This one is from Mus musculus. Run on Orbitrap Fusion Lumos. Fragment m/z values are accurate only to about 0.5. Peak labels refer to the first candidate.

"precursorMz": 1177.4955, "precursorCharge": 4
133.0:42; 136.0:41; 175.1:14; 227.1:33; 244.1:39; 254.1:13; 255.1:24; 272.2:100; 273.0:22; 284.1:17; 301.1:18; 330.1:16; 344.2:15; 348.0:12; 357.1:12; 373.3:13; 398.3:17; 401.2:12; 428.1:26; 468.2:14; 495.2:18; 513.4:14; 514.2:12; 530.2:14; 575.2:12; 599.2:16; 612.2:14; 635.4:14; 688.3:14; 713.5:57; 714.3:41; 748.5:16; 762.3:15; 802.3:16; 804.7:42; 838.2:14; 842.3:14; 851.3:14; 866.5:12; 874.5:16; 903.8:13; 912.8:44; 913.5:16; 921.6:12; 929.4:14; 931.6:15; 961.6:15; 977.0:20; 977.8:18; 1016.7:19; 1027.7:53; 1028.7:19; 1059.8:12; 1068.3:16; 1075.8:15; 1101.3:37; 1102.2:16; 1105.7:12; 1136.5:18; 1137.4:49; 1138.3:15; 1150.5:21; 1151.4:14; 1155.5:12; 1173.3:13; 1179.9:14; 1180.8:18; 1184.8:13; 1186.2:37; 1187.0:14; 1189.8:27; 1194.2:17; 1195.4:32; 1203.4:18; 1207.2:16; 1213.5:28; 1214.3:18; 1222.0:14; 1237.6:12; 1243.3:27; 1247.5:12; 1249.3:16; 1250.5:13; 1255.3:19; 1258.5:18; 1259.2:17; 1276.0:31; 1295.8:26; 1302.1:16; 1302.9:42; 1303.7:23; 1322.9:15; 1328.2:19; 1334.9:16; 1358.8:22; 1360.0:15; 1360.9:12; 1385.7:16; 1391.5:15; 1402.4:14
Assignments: 175.1: y1 | 272.2: y2 | 401.2: y3 | 575.2: y5 | 688.3: y6 | 713.5: y12++ | 1243.3: y21++ | 1195.4: y30+++ | 244.1: b2 | 301.1: b3 | 530.2: b5 | 903.8: b16++ | 1302.9: b34+++ | 255.1: y2-NH3 | 804.7: y14-H3PO4++ | 912.8: y16-H3PO4++ | 1027.7: y18-H3PO4++ | 1101.3: y19-H3PO4++ | 1194.2: y21-H3PO4++ | 1358.8: y24-H3PO4++ | 1402.4: y25-H3PO4++ | 227.1: b2-NH3 | 284.1: b3-NH3 | 599.2: b6-H3PO4 | 838.2: b8-NH3 | 929.4: b10-H3PO4 | 635.4: b13-H3PO4++ | 1173.3: prec-H2O++++
Possible identities:
- DQGNDS[Phospho]ASTAPRST[Phospho]EESLSEDAFTESELS[Phospho]PIREELLSSEPR: 0.20
- DQGNDS[Phospho]AS[Phospho]TAPRSTEESLSEDAFTESELS[Phospho]PIREELLSSEPR: 0.15
- DQGNDSAS[Phospho]TAPRS[Phospho]TEESLSEDAFTESELS[Phospho]PIREELLSSEPR: 0.15
- DQGNDSAS[Phospho]TAPRST[Phospho]EESLSEDAFTESELS[Phospho]PIREELLSSEPR: 0.10
- another sequence or form: 0.40
Too few site-determining ions to place the modification firmly.